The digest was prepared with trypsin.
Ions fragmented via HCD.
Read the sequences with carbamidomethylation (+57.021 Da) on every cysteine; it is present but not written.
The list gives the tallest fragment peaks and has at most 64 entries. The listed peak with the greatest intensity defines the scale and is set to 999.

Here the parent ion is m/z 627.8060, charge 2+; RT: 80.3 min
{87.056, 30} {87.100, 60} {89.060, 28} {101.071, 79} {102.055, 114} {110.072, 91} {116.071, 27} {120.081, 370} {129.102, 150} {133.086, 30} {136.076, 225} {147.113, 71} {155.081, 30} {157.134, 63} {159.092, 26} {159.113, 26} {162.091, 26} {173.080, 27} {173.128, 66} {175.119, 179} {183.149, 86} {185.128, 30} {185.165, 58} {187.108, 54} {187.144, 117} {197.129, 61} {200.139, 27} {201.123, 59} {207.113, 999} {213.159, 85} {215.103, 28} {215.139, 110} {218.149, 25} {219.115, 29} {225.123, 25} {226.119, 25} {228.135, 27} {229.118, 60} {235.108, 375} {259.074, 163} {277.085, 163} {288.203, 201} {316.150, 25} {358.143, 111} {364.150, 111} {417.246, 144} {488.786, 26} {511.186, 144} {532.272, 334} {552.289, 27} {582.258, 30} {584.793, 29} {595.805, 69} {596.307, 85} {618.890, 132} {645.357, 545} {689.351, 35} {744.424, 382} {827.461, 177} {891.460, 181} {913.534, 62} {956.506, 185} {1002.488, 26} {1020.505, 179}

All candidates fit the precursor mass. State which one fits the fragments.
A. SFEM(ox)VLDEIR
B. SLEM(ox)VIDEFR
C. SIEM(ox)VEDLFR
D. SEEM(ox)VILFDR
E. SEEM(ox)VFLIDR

The answer is A.

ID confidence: 0.99
Labelled peaks:
102.055,imm(E)
120.081,imm(F)
175.119,y1
185.165,VL-CO internal
201.123,LD-CO internal
207.113,a2
213.159,VL internal
229.118,LD internal
235.108,b2
259.074,EM(ox)-H2O internal
277.085,EM(ox) internal
288.203,y2
364.150,b3
417.246,y3
511.186,b4
532.272,y4
595.805,precursor-CH4SO++
596.307,precursor-CH4SO++ M+1
645.357,y5
744.424,y6
827.461,y7-CH4SO
891.460,y7
956.506,y8-CH4SO
1002.488,y8-H2O
1020.505,y8